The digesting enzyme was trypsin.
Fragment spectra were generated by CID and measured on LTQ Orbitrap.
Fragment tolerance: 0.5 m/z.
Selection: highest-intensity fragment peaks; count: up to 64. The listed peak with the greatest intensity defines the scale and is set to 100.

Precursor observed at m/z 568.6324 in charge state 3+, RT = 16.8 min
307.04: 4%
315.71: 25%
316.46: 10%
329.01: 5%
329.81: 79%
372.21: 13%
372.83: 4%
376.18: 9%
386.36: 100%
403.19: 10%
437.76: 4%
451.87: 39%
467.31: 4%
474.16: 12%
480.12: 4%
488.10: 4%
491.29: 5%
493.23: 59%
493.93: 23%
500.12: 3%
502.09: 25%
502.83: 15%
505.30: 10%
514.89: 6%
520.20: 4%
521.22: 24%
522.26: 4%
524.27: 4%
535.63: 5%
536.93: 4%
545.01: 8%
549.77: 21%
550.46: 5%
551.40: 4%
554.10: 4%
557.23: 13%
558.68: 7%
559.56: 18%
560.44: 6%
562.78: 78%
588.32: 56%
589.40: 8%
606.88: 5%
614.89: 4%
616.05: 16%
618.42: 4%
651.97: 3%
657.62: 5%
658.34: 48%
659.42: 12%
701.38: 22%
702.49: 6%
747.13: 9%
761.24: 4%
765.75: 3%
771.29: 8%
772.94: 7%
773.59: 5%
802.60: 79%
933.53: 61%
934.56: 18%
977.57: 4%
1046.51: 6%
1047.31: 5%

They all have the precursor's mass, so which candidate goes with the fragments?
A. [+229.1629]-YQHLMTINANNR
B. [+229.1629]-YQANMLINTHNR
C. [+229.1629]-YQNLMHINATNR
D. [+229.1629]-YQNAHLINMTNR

Candidate A: [+229.1629]-YQHLMTINANNR. Matched b and y fragment ions: 19 for A, 4 for B, 4 for C and 5 for D.

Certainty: almost certain
Fragment annotation: 386.36: b(4)^2+, 329.81: b(3)^2+, 802.60: y(7), 562.78: p-18^3+, 933.53: y(8), 493.23: a(2), 588.32: y(5), 658.34: b(3), 451.87: b(5)^2+, 502.09: b(6)^2+, 521.22: b(2), 701.38: y(6), 549.77: b(7)-18^2+, 934.56: y(8) iso1, 616.05: b(8)^2+, 474.16: y(4), 659.42: b(3) iso1, 403.19: y(3), 589.40: y(5) iso1, 1046.51: y(9), 702.49: y(6) iso1, 1047.31: y(9) iso1, 467.31: y(8)^2+, 522.26: b(2) iso1